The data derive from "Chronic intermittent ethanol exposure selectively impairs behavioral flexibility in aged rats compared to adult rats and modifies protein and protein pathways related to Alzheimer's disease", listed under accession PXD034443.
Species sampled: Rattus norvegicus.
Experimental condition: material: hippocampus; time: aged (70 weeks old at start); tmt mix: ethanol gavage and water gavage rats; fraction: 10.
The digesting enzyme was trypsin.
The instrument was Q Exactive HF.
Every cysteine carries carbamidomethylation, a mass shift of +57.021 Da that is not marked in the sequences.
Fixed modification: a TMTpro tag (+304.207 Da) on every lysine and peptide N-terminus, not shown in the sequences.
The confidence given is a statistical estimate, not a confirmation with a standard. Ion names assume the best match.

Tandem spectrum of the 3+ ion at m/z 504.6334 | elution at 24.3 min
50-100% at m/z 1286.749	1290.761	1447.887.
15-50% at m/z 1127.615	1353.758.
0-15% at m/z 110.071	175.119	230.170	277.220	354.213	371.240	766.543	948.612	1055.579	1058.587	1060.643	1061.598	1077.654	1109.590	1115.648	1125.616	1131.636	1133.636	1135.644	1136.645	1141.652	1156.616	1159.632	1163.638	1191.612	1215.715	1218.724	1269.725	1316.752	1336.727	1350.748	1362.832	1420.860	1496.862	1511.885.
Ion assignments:
| m/z | ion |
|---|---|
| 175.119 | y1 +R |
| 371.240 | y3 +PV |
| 1060.643 | y6 +KQE |
| 1141.652 | b4 |
| 354.213 | y3-NH3 |
| 948.612 | b3-CH4SO |
| 1077.654 | b4-CH4SO |
| 1511.885 | p |
Proposed peptide: M[Oxidation]KQEPVR
Assignment confidence: 90%
Calculated monoisotopic mass: 1510.8787 Da; Mass error: -0.2 ppm; Matched intensity: 13%; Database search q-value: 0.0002; Order taken from the database: K2-E4, P5-V6